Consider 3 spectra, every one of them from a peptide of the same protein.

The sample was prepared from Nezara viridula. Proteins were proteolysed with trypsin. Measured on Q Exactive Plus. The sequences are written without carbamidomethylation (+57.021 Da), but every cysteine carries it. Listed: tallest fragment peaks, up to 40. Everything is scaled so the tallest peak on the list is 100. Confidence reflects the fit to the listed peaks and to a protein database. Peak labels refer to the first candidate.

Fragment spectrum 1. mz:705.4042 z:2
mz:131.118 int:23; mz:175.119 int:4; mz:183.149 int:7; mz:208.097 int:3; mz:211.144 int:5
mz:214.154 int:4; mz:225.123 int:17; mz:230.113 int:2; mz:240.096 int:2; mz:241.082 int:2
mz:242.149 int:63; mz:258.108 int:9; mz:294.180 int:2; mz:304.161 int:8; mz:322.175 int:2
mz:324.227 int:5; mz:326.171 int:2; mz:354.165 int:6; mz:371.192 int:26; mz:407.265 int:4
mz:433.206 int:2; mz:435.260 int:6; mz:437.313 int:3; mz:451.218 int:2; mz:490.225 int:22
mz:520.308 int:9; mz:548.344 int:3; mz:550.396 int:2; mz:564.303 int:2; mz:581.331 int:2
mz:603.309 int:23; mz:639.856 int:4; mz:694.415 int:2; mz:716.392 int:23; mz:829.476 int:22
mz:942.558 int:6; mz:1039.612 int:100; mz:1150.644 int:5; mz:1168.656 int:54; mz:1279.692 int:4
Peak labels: y9 at 1039.612, b2 at 242.149, y10 at 1168.656, b3 at 371.192, y6 at 716.392, y5 at 603.309, y7 at 829.476, y4 at 490.225, b2-NH3 at 225.123, internal QE at 258.108, y9(2+) at 520.308, y2 at 304.161, internal PI-CO at 183.149, y8 at 942.558, b3-NH3 at 354.165, internal PI at 211.144, y10-H2O at 1150.644, internal PIL at 324.227, y11-H2O(2+) at 639.856, y11-NH3 at 1279.692, y1 at 175.119, a2 at 214.154, internal PILL at 437.313, b4-NH3 at 451.218, b6 at 694.415, internal QE-H2O at 240.096, internal QE-CO at 230.113, b5-NH3 at 564.303, b5 at 581.331, internal PILLL at 550.396, y3 at 433.206
Sequence: LQEPILLLGEER
Conf.: confident, 99%

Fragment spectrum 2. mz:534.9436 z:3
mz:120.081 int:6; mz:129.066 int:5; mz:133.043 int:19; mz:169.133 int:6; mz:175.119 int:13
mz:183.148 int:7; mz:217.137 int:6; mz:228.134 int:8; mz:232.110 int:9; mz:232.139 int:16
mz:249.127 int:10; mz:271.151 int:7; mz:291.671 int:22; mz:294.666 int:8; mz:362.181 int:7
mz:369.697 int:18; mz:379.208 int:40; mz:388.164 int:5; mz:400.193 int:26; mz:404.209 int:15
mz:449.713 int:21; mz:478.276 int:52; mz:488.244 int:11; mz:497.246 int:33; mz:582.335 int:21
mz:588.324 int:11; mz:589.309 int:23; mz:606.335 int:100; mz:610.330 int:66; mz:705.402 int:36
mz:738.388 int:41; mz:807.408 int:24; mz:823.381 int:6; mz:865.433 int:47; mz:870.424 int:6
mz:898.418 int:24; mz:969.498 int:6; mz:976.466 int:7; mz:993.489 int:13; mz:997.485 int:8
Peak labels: y5 at 606.335, b5 at 610.330, y4 at 478.276, y7 at 865.433, b6 at 738.388, y3 at 379.208, y6 at 705.402, b4 at 497.246, b3 at 400.193, b7 at 898.418, y5-NH3 at 589.309, b7(2+) at 449.713, a5 at 582.335, imm. C(cam) at 133.043, b6(2+) at 369.697, y2 at 232.139, y1 at 175.119, y8 at 993.489, b4(2+) at 249.127, b8 at 997.485, internal VQ at 228.134, b2 at 271.151, y8-NH3 at 976.466, y3-NH3 at 362.181, a7 at 870.424, imm. F at 120.081, a8 at 969.498, internal QCV at 388.164
Sequence: NREPIQCVQVFGR
Conf.: confident, 99%

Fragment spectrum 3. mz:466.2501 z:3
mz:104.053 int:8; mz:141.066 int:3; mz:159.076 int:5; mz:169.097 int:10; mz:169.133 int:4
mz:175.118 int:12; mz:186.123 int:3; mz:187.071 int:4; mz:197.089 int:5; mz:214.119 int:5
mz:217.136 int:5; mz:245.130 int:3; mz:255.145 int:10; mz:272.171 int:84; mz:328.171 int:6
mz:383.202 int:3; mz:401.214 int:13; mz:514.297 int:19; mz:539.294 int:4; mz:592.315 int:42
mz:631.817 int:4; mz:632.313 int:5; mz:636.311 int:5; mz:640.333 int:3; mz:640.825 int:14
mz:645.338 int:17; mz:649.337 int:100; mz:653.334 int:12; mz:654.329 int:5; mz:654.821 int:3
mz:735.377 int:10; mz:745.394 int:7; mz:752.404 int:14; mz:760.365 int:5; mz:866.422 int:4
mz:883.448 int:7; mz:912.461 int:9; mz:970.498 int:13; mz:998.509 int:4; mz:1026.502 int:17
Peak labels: y11(2+) at 649.337, y2 at 272.171, y10(2+) at 592.315, y4 at 514.297, y5 at 645.338, y11-NH3(2+) at 640.825, b7 at 752.404, y3 at 401.214, y8 at 970.498, y1 at 175.118, y2-NH3 at 255.145, b7-NH3 at 735.377, imm. M at 104.053, b8 at 883.448, internal NGR at 328.171, y6 at 760.365, b2 at 214.119, internal MI-CO at 217.136, b2-NH3 at 197.089, b8-NH3 at 866.422, y3-H2O at 383.202, a2 at 186.123, internal MI at 245.130, y11-H2O(2+) at 640.333
Sequence: VNGRPLDMIEPR
Conf.: confident, 99%

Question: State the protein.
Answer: Small ribosomal subunit protein uS9 (NEZAVI_LOCUS3008, A0A9P0H215).

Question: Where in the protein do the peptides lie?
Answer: NREPIQCVQVFGR (9-21), VNGRPLDMIEPR (40-51), LQEPILLLGEER (57-68).

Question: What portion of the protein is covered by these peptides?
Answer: 37 of 152 residues (24%).